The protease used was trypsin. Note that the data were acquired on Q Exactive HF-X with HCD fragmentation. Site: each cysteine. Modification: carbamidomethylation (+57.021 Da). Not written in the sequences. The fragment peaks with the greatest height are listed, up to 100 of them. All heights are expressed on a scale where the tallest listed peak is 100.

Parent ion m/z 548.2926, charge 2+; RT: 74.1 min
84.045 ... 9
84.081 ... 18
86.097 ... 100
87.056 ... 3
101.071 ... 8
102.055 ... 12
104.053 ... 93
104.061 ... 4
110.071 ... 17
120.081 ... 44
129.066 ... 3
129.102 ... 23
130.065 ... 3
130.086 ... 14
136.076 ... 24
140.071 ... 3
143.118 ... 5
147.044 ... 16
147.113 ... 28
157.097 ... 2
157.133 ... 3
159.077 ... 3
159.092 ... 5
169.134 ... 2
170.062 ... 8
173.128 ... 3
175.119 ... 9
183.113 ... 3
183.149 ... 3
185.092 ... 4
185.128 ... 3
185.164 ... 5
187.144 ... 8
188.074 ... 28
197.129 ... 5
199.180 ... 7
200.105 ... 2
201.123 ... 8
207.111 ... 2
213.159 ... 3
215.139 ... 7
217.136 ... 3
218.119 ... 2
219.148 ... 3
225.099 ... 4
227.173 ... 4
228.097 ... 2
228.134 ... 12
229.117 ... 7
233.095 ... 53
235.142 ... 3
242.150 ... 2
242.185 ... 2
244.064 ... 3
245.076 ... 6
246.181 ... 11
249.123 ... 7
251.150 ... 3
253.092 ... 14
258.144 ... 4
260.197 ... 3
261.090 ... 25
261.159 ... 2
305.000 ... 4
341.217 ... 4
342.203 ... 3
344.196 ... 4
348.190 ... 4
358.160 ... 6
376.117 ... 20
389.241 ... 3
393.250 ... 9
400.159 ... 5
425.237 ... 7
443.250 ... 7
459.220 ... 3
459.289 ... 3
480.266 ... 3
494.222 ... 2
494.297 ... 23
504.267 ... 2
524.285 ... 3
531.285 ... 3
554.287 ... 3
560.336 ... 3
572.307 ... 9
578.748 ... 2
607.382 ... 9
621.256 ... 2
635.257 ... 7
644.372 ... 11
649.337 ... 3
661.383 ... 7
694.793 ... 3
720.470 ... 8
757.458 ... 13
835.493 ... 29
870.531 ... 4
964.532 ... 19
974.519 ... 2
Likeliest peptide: MEDLITFVK
Certainty: very high
Molecular formula: C50H82N10O15S
Calculated monoisotopic mass: 1094.5682 Da
Precursor error: +2.2 ppm
Share of listed intensity explained: 64%
Bond coverage: 8 of 8
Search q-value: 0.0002
Order taken from the database: none
Peak labels: 84.045 immonium E-H2O, 84.081 immonium K-NH3, 86.097 immonium L/I, 102.055 immonium E, 104.053 immonium M, 120.081 immonium F, 129.102 y1-H2O, 130.086 y1-NH3, 147.113 y1, 187.144 internal-IT-CO, 197.129 internal-IT-H2O, 199.180 internal-LI-CO, 201.123 internal-DL-CO, 215.139 internal-IT, 227.173 internal-LI, 229.117 internal-DL, 233.095 a2, 245.076 internal-ED, 246.181 y2, 249.123 internal-TF, 261.090 b2, 342.203 internal-DLI, 348.190 internal-TFV, 358.160 internal-EDL, 376.117 b3, 393.250 y3, 443.250 internal-DLIT, 494.297 y4, 607.382 y5, 720.470 y6, 835.493 y7, 964.532 y8